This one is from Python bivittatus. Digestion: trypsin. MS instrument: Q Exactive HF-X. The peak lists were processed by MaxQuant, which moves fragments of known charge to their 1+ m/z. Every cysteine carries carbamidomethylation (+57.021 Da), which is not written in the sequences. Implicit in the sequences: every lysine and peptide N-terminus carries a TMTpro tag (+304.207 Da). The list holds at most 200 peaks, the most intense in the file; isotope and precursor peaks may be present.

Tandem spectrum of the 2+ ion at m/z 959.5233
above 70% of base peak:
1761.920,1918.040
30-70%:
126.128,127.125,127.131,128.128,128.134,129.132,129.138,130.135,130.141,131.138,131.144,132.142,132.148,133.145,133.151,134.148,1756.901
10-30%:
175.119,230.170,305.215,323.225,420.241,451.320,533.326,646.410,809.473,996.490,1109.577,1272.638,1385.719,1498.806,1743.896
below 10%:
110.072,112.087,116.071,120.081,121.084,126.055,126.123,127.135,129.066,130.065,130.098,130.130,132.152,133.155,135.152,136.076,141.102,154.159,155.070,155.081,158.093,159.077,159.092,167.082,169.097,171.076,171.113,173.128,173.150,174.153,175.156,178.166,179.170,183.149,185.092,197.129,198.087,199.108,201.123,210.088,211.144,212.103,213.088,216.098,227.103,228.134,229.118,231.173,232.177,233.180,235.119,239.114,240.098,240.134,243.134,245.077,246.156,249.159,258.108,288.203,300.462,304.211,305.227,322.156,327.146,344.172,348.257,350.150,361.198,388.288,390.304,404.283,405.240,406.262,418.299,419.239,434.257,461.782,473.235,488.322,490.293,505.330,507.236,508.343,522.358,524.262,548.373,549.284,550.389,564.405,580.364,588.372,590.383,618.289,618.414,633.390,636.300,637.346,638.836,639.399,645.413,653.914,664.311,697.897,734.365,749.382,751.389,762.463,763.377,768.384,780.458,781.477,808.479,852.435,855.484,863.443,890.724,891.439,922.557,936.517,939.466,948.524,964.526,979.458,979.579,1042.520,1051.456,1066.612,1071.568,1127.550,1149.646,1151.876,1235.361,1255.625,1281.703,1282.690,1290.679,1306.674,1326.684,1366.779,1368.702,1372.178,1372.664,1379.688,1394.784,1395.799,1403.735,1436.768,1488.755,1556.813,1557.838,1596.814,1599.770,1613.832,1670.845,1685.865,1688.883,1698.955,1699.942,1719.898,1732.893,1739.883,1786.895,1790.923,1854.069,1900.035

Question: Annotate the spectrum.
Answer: 112.09 [immonium R-NH3], 126.12 [reporter ion], 126.13 [reporter ion], 127.13 [reporter ion], 127.13 [reporter ion], 127.14 [reporter ion], 128.13 [reporter ion], 128.13 [reporter ion], 129.13 [reporter ion], 129.14 [reporter ion], 130.13 [reporter ion], 130.14 [reporter ion], 130.14 [reporter ion], 131.14 [reporter ion], 131.14 [reporter ion], 132.14 [reporter ion], 132.15 [reporter ion], 132.15 [reporter ion], 133.15 [reporter ion], 133.15 [reporter ion], 133.16 [reporter ion], 134.15 [reporter ion], 135.15 [reporter ion], 136.08 [immonium Y], 158.09 [y(1)-NH3], 159.09 [immonium W], 175.12 [y(1)], 305.22 [intact tag], 344.17 [y(2)-NH3], 361.20 [y(2)], 420.24 [b(1)], 505.33 [a(2)], 507.24 [y(3)-NH3], 524.26 [y(3)], 533.33 [b(2)], 618.41 [a(3)], 637.35 [y(4)], 646.41 [b(3)], 734.37 [y(5)-NH3], 751.39 [y(5)], 781.48 [a(4)], 809.47 [b(4)], 852.44 [y(6)], 922.56 [b(5)], 939.47 [y(7)], 979.46 [y(8)-NH3], 979.58 [b(6)], 996.49 [y(8)], 1066.61 [b(7)], 1109.58 [y(9)], 1149.65 [b(8)-H2O], 1272.64 [y(10)], 1281.70 [b(9)], 1368.70 [y(11)-NH3], 1385.72 [y(11)], 1394.78 [b(10)], 1395.80 [b(10) isotope], 1498.81 [y(12)], 1557.84 [b(11)], 1918.04 [precursor]

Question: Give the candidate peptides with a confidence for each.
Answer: DLIYLGSTNLYWR
Confidence: 0.99

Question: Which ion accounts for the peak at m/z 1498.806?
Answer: Identity of m/z 1498.806: y(12) - the last 12 residues (LIYLGSTNLYWR), charge 1+.